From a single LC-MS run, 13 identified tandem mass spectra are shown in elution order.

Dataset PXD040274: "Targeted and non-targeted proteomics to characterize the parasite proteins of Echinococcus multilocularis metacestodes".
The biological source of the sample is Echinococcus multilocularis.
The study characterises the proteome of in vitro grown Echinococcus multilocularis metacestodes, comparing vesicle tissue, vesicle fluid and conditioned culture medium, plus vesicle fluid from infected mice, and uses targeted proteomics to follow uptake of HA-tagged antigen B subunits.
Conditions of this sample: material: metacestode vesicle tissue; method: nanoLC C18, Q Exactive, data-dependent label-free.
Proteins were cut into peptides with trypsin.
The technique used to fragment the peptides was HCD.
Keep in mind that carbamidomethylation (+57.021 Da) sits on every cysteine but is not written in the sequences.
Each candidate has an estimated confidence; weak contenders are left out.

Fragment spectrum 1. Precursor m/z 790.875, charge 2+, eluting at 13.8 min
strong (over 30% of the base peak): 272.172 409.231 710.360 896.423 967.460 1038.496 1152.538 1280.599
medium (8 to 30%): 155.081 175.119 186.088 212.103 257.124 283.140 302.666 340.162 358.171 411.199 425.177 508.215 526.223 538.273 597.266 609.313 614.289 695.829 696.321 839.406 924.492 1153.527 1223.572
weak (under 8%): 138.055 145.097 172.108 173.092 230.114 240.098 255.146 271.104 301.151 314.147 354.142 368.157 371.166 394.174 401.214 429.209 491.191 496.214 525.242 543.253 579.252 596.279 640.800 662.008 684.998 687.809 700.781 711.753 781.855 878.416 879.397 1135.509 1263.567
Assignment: ATQGANAAGETAEHPR
ID confidence: confident, 99%
Elemental formula: C63H101N23O25; Monoisotopic mass: 1579.7339 Da; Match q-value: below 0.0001
Ions assigned:
145.097	a2
155.081	b2-H2O
173.092	b2
175.119	y1
186.088	int(QG)
212.103	int(TQ-H2O)
230.114	int(TQ)
255.146	y2-NH3
257.124	int(QGA)
272.172	y2
283.140	b3-H2O
301.151	b3
314.147	int(GANA)
340.162	b4-H2O
358.171	b4
371.166	int(QGAN)
401.214	a5
409.231	y3
411.199	b5-H2O
429.209	b5
525.242	b6-H2O
526.223	b6-NH3
538.273	y4
543.253	b6
596.279	b7-H2O
597.266	b7-NH3
609.313	y5
614.289	b7
640.800	y13 2+
695.829	y14-H2O 2+
696.321	y14-NH3 2+
710.360	y6
839.406	y7
878.416	y8-H2O
879.397	y8-NH3
896.423	y8
967.460	y9
1038.496	y10
1135.509	y11-NH3
1152.538	y11
1223.572	y12
1263.567	y13-NH3
1280.599	y13

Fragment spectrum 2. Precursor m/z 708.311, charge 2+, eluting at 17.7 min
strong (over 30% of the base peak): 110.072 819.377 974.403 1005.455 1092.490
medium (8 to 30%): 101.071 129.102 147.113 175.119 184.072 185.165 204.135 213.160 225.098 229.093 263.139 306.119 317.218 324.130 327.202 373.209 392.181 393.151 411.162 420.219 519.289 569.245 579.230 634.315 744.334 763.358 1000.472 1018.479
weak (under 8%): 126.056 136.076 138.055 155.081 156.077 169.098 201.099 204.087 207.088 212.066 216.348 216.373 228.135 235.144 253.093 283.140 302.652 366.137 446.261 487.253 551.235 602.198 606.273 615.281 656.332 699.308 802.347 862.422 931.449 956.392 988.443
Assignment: ADHSWPTCSQAR
ID confidence: probable, 90%
Elemental formula: C58H86N20O20S; Monoisotopic mass: 1414.6048 Da; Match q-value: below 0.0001
Ions assigned:
101.071	immonium Q
110.072	immonium H
175.119	y1
207.088	int(HS-H2O)
225.098	int(HS)
253.093	int(DH)
306.119	b3-H2O
324.130	b3
393.151	b4-H2O
411.162	b4
579.230	b5-H2O
606.273	y10-H2O 2+
615.281	y10 2+
699.308	p-H2O 2+
802.347	y7-NH3
819.377	y7
1005.455	y8
1092.490	y9

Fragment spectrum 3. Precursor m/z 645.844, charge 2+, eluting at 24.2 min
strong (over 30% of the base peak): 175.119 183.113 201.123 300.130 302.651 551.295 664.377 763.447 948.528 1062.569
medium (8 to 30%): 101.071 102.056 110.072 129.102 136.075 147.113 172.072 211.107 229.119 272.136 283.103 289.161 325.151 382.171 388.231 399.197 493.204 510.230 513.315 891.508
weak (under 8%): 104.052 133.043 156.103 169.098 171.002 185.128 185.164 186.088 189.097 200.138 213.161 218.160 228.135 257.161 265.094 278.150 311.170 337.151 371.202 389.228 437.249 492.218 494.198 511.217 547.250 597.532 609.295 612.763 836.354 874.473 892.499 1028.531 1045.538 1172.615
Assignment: EVNGQVLYVNR
ID confidence: confident, 99%
Elemental formula: C56H91N17O18; Monoisotopic mass: 1289.6728 Da; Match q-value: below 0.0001
Ions assigned:
101.071	immonium Q
102.056	a1
136.075	immonium Y
172.072	int(NG)
175.119	y1
185.164	int(VL-CO)
186.088	int(GQ)
200.138	int(QV-CO)
201.123	a2
211.107	b2-H2O
213.161	int(VL)
228.135	int(QV)
229.119	b2
272.136	y2-NH3
289.161	y2
300.130	int(NGQ)
325.151	b3-H2O
371.202	y3-NH3
382.171	b4-H2O
388.231	y3
399.197	int(VNGQ)
510.230	b5-H2O
511.217	b5-NH3
551.295	y4
609.295	b6-H2O
664.377	y5
763.447	y6
874.473	y7-NH3
891.508	y7
948.528	y8
1045.538	y9-NH3
1062.569	y9

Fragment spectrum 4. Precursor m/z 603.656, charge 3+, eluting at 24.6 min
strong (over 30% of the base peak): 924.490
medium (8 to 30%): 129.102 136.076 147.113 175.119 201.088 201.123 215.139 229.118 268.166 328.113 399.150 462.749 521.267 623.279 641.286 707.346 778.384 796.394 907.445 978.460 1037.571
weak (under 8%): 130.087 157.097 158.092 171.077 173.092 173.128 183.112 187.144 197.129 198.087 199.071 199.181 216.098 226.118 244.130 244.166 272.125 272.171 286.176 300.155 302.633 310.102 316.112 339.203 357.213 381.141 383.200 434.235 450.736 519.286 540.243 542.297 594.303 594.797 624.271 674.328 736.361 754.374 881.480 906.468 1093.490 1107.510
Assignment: QSEAAATLIPERPPNSK
ID confidence: probable, 90%
Elemental formula: C77H129N23O27; Monoisotopic mass: 1807.9428 Da; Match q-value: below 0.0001
Ions assigned:
129.102	y1-H2O
130.087	y1-NH3
147.113	y1
198.087	b2-H2O
199.071	b2-NH3
216.098	b2
226.118	int(AAT-H2O)
244.130	int(AAT)
268.166	int(ATL-H2O)
272.125	int(EAA)
286.176	int(ATL)
328.113	b3-NH3
357.213	int(AATL)
399.150	b4-NH3
462.749	y8 2+
519.286	y9 2+
540.243	b6-H2O
542.297	y5
641.286	b7-H2O
754.374	b8-H2O
924.490	y8
1037.571	y9

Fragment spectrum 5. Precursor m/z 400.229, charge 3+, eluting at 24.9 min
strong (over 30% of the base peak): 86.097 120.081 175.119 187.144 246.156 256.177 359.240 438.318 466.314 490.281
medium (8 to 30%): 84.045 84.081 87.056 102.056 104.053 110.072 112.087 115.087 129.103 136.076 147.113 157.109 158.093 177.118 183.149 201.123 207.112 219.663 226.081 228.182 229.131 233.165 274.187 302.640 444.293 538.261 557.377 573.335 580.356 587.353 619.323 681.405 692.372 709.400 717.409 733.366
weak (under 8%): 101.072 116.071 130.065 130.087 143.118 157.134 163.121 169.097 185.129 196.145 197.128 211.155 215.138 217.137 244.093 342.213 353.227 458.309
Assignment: RVPINEMLAR
ID confidence: confident, 99%
Elemental formula: C51H91N17O14S; Monoisotopic mass: 1197.6652 Da; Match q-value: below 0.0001
Ions assigned:
84.045	immonium E-H2O
86.097	immonium L/I
87.056	immonium N
102.056	immonium E
104.053	immonium M
112.087	immonium R-NH3
120.081	b2-NH3 2+
157.109	y1-H2O
157.134	int(LA-CO)
158.093	y1-NH3
175.119	y1
177.118	b3 2+
185.129	int(LA)
197.128	int(VP)
226.081	int(NE-H2O)
228.182	a2
229.131	y2-NH3
244.093	int(NE)
246.156	y2
256.177	b2
342.213	y3-NH3
353.227	b3
359.240	y3
438.318	a4
466.314	b4
490.281	y4
580.356	b5
619.323	y5
681.405	a6
692.372	b6-NH3
709.400	b6
733.366	y6

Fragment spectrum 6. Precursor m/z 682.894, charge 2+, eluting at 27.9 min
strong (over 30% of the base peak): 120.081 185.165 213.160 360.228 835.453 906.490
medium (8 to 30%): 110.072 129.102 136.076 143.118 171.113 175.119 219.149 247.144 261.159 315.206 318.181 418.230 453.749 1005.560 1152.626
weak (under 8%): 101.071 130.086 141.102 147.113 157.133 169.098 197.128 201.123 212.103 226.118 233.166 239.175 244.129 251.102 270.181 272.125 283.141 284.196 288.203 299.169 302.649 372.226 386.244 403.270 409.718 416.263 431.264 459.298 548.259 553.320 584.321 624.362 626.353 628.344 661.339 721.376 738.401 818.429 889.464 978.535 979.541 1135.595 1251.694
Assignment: VLFVAPNAHQLR
ID confidence: probable, 95%
Elemental formula: C63H101N19O15; Monoisotopic mass: 1363.7725 Da; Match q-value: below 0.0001
Ions assigned:
101.071	immonium Q
110.072	immonium H
120.081	immonium F
141.102	int(AP-CO)
143.118	int(VA-CO)
169.098	int(AP)
171.113	int(VA)
175.119	y1
185.165	a2
212.103	int(PN)
213.160	b2
219.149	int(FV-CO)
233.166	int(LF-CO)
247.144	int(FV)
261.159	int(LF)
283.141	int(APN)
288.203	y2
318.181	int(FVA)
360.228	b3
409.718	y7-NH3 2+
416.263	y3
418.230	y7 2+
431.264	int(LFVA)
453.749	y8 2+
459.298	b4
548.259	int(PNAHQ)
553.320	y4
624.362	y5
661.339	int(PNAHQL)
721.376	y6-NH3
738.401	y6
818.429	y7-NH3
835.453	y7
889.464	y8-NH3
906.490	y8
1005.560	y9
1135.595	y10-NH3
1152.626	y10

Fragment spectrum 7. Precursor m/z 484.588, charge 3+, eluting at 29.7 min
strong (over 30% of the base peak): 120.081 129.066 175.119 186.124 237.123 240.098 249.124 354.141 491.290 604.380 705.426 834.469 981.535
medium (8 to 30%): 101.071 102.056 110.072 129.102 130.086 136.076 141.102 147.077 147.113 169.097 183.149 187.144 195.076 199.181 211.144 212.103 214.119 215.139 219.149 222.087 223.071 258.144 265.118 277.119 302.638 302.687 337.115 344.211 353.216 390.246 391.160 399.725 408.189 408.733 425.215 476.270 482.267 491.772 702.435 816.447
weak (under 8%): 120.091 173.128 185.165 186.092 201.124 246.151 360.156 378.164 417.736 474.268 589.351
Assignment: EQNVFETLTSKR
ID confidence: confident, 99%
Elemental formula: C62H102N18O22; Monoisotopic mass: 1450.7416 Da; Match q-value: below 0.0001
Ions assigned:
101.071	immonium Q
102.056	a1
120.081	immonium F
175.119	y1
186.124	int(NV-CO)
187.144	int(TL-CO)
214.119	int(NV)
215.139	int(TL)
240.098	b2-H2O
246.151	y4 2+
249.124	int(FE-CO)
277.119	int(FE)
344.211	y6-H2O 2+
353.216	y6 2+
354.141	b3-H2O
360.156	int(FET-H2O)
378.164	int(FET)
390.246	y3
408.733	y7-H2O 2+
417.736	y7 2+
474.268	y4-NH3
482.267	y8-H2O 2+
491.290	y4
604.380	y5
705.426	y6
834.469	y7
981.535	y8

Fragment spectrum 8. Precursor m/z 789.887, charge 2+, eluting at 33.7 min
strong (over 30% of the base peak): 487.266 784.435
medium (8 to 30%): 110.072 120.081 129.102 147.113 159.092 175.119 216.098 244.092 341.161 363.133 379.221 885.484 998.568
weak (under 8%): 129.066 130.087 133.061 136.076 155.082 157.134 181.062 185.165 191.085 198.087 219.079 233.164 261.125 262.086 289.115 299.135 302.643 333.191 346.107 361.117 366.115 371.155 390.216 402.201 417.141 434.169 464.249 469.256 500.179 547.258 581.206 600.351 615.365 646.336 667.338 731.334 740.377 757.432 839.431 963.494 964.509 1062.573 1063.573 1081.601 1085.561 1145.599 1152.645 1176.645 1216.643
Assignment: TNM[Oxidation]AM[Oxidation]LTPSLPGWK
ID confidence: confident, 99%
Elemental formula: C69H111N17O21S2; Monoisotopic mass: 1577.7582 Da; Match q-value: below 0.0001
Ions assigned:
129.102	y1-H2O
130.087	y1-NH3
147.113	y1
155.082	int(PG)
159.092	immonium W
191.085	int(M[Oxidation]A-CO)
198.087	b2-H2O
216.098	b2
219.079	int(M[Oxidation]A)
261.125	int(M[Oxidation]L)
262.086	int(NM[Oxidation])
299.135	b3-CH4SO
333.191	y2
341.161	int(PGW)
346.107	b3-NH3
363.133	b3
366.115	int(M[Oxidation]AM[Oxidation])
390.216	y3
417.141	b4-NH3
434.169	b4
469.256	y4-H2O
487.266	y4
581.206	b5
600.351	y5
731.334	b7-CH4SO
784.435	y7
885.484	y8
998.568	y9
1081.601	y10-CH4SO
1145.599	y10
1152.645	y11-CH4SO
1216.643	y11

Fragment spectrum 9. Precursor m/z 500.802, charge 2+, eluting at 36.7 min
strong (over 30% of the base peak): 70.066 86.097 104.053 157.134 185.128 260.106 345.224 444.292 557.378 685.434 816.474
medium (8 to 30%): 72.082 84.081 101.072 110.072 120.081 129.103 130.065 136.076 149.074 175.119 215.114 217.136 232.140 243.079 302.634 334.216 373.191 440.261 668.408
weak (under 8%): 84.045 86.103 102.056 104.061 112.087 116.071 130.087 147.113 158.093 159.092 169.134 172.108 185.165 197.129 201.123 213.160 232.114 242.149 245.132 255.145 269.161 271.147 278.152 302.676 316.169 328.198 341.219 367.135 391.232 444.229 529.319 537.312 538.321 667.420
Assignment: ALMQLVLGR
ID confidence: confident, 99%
Elemental formula: C44H81N13O11S; Monoisotopic mass: 999.5899 Da; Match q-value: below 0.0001
Ions assigned:
72.082	immonium V
84.045	immonium Q-NH3
86.097	immonium L/I
101.072	immonium Q
104.053	immonium M
112.087	immonium R-NH3
157.134	a2
158.093	y1-NH3
175.119	y1
185.128	b2
185.165	int(LV-CO)
213.160	int(LV)
215.114	y2-NH3
217.136	int(LM-CO)
232.140	y2
242.149	int(QL)
245.132	int(LM)
260.106	int(MQ)
316.169	b3
328.198	y3-NH3
341.219	int(QLV)
345.224	y3
373.191	int(LMQ)
444.229	b4
444.292	y4
557.378	y5
668.408	y6-NH3
685.434	y6
816.474	y7

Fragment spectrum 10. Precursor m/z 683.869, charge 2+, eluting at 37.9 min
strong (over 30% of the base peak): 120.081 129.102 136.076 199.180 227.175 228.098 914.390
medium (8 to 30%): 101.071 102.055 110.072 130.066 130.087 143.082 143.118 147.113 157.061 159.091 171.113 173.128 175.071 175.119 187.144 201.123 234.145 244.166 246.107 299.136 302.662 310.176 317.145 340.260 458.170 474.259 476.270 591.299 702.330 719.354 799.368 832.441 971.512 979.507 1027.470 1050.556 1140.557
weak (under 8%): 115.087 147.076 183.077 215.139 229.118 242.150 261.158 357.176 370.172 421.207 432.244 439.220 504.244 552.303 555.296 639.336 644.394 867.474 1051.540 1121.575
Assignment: ILLLDCSLEYK
ID confidence: confident, 99%
Elemental formula: C62H103N13O19S; Monoisotopic mass: 1365.7214 Da; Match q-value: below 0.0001
Ions assigned:
102.055	immonium E
129.102	y1-H2O
130.087	y1-NH3
136.076	immonium Y
147.113	y1
199.180	a2
227.175	b2
310.176	y2
340.260	b3
421.207	y3-H2O
439.220	y3
552.303	y4
639.336	y5
799.368	y6
914.390	y7
1027.470	y8
1140.557	y9
Further peaks fit a co-eluting peptide: SSAAAFLQDLESK [z=2] - b2 175.071, y2 234.145, b3 246.107, b4 317.145, y4 476.270, y5 591.299, y6 719.354, y7 832.441, y8 979.507

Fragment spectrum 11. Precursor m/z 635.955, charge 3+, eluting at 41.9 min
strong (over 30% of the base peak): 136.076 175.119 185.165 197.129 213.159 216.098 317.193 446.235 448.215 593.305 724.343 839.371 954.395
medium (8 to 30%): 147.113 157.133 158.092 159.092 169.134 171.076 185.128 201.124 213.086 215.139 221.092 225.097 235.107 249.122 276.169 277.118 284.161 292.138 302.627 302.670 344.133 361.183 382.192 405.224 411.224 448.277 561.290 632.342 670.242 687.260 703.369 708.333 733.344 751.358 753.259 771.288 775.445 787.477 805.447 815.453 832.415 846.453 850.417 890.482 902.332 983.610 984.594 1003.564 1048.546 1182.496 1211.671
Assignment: YGFKPDMLDDMFEAAR
ID confidence: confident, 99%
Elemental formula: C85H124N20O26S2; Monoisotopic mass: 1904.8437 Da; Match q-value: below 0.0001
Ions assigned:
136.076	immonium Y
158.092	y1-NH3
175.119	y1
221.092	b2
317.193	y3
446.235	y4
593.305	b5
687.260	int(PDMLDD)
708.333	b6
724.343	y6
839.371	b7
954.395	y8

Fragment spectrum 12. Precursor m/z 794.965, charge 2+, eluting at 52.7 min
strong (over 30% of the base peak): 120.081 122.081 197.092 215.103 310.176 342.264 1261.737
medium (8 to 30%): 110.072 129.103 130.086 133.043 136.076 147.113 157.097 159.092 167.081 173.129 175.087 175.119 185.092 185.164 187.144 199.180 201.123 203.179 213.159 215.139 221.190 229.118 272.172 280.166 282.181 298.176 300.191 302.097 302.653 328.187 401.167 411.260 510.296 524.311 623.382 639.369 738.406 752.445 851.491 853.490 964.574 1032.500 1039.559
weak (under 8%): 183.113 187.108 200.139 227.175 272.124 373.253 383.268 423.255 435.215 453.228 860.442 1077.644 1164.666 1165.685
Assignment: [Acetyl]-ATLPSILLDLSLYK
ID confidence: confident, 99%
Elemental formula: C75H125N15O22; Monoisotopic mass: 1587.9124 Da; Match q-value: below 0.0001
Ions assigned:
129.103	y1-H2O
130.086	y1-NH3
136.076	immonium Y
147.113	y1
187.108	a2
197.092	b2-H2O
215.103	b2
280.166	int(LPS-H2O)
298.176	int(LPS)
300.191	a3
310.176	y2
328.187	b3
411.260	int(LPSI)
423.255	y3
510.296	y4
623.382	y5
639.369	int(PSILLD)
738.406	y6
851.491	y7
964.574	y8
1077.644	y9
1164.666	y10
1261.737	y11

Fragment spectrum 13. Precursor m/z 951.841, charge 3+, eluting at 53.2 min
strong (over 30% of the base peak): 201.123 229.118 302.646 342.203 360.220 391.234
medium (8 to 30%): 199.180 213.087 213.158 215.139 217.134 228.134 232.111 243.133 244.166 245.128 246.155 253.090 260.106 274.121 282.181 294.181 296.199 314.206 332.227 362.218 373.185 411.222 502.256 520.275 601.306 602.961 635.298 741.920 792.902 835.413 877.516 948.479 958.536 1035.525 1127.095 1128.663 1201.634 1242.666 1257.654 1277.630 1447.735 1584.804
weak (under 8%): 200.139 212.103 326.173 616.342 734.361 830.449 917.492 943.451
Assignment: DLICVIETLVLHAVNQSLTVDEPFK
ID confidence: confident, 99%
Elemental formula: C128H209N31O40S; Monoisotopic mass: 2852.4994 Da; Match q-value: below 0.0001
Ions assigned:
201.123	a2
213.158	int(VI)
215.139	int(TL)
217.134	int(PF-CO)
229.118	b2
232.111	int(CV-CO)
243.133	int(IE)
245.128	int(PF)
260.106	int(CV)
274.121	int(IC)
294.181	y2
314.206	a3
342.203	b3
391.234	y3
520.275	y4
601.306	b5
635.298	y5
734.361	y6
792.902	y14 2+
835.413	y7
1035.525	y9
1127.095	y20 2+
1277.630	y11
1447.735	y13
1584.804	y14